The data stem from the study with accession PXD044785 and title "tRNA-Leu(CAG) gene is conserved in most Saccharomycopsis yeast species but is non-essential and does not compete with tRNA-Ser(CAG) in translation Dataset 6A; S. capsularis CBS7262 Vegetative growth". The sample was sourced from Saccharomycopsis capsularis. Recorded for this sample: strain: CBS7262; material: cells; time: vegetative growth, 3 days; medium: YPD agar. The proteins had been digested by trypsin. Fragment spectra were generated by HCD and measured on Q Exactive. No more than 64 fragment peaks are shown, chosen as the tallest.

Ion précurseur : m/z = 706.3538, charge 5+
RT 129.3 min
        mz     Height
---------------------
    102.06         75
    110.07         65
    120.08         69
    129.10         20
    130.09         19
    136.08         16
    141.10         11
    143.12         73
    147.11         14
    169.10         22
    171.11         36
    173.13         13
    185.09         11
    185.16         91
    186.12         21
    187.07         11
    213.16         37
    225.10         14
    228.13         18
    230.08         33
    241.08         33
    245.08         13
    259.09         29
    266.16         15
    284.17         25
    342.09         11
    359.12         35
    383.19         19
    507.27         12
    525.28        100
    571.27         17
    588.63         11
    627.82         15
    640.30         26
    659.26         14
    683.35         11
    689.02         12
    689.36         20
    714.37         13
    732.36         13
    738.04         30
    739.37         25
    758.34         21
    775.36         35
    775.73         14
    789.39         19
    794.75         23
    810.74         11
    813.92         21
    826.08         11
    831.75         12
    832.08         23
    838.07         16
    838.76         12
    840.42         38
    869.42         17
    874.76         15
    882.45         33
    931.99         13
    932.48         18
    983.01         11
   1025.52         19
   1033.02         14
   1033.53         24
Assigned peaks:
147.11  y1 +K
284.17  y2 +H
525.28  y5 +GPS
640.30  y6 +D
739.37  y7 +V
840.42  y8 +T
1025.52  y9 +K(+57.02)
627.82  y11²⁺ +TQ
813.92  y15²⁺
882.45  y16²⁺ +H
588.63  y16³⁺
931.99  y17²⁺ +V
689.02  y19³⁺ +TT
738.04  y20³⁺ +M(+15.99)
775.73  y21³⁺ +L
794.75  y22³⁺ +G
213.16  b2 +VI
571.27  b5 +NDE
775.36  b7 +FG
129.10  y1-H2O
130.09  y1-NH3
266.16  y2-H2O
507.27  y5-H2O
758.34  b7-NH3
185.16  a2
143.12  int(GI-CO)
171.11  int(GI)
185.09  int(PS)
187.07  int(EG)
225.10  int(HS)
228.13  int(IN)
230.08  int(ND)
241.08  int(EE-H2O)
245.08  int(DE)
259.09  int(EE)
359.12  int(NDE)
102.06  imm E
110.07  imm H
120.08  imm F
689.36  y19³⁺ isotope
932.48  y17²⁺ isotope
First choice: VINDEFGIEEGLM(+15.99)TTVHSITATQK(+57.02)TVDGPSHK
Confidence: probable
Molecular formula: C151H243N41O54S; Precursor error: +2.2 ppm; Backbone bonds with an ion: 18 of 31; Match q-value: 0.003; Observed mass: 3526.733 Da